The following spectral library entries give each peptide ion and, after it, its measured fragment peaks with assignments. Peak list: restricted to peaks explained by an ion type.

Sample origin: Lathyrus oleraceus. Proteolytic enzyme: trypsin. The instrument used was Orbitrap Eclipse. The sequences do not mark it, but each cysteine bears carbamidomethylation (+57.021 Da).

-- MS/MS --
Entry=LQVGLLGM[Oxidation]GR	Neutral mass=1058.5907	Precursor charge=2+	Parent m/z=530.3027
84.044; 0.042 imm(Q-17)
86.096; 0.545 imm(L/I)
158.092; 0.015 y(1)-17
175.119; 0.044 y(1)
200.139; 0.052 internal QV-28
214.155; 0.036 a(2)
225.123; 0.296 b(2)-17
228.134; 0.029 internal QV
232.141; 0.040 y(2)
242.150; 0.962 b(2)
270.182; 0.049 internal VGL
284.197; 0.023 internal GLL
285.156; 0.018 internal QVG
341.219; 0.071 b(3)
372.199; 0.150 y(4)-64
379.175; 0.017 y(3)
381.213; 0.070 b(4)-17
383.266; 0.022 internal VGLL
398.241; 0.050 b(4)
436.198; 0.326 y(4)
483.330; 0.022 a(5)
485.284; 0.180 y(5)-64
494.298; 0.016 b(5)-17
511.325; 0.022 b(5)
549.282; 0.308 y(5)
598.367; 0.081 y(6)-64
655.389; 0.641 y(7)-64
662.365; 0.097 y(6)
719.386; 0.724 y(7)
754.456; 1.000 y(8)-64
818.454; 0.865 y(8)
882.514; 0.023 y(9)-64
929.487; 0.073 y(9)-17
946.511; 0.022 y(9)
How sure: very high

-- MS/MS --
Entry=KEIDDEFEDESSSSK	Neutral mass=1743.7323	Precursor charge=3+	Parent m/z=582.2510
102.055; 0.143 imm(E)
120.081; 1.000 imm(F)
129.102; 0.300 y(1)-18
130.086; 0.069 y(1)-17
147.113; 0.114 y(1)
199.071; 0.052 internal ES-18
216.135; 0.043 y(2)-18
217.082; 0.097 internal ES
227.067; 0.071 internal DE-18
234.145; 0.142 y(2)
240.134; 0.091 b(2)-18
245.077; 0.128 internal DE
249.123; 0.076 internal EF-28
258.145; 0.060 b(2)
277.119; 0.091 internal EF
321.177; 0.165 y(3)
360.104; 0.054 internal DDE
371.230; 0.102 b(3)
408.210; 0.179 y(4)
473.189; 0.060 internal EIDD
477.234; 0.037 y(5)-18
486.257; 0.120 b(4)
495.242; 0.406 y(5)
507.176; 0.041 internal DDEF
601.284; 0.252 b(5)
606.275; 0.132 y(6)-18
617.245; 0.049 b(10)-17^2+
624.286; 0.247 y(6)
702.332; 0.076 a(6)
712.317; 0.117 b(6)-18
721.301; 0.086 y(7)-18
730.327; 0.627 b(6)
739.312; 0.796 y(7)
849.401; 0.038 a(7)
850.348; 0.226 y(8)-18
859.384; 0.068 b(7)-18
868.354; 0.419 y(8)
877.397; 0.266 b(7)
1006.442; 0.040 b(8)
1015.426; 0.057 y(9)
1121.465; 0.050 b(9)
How sure: very high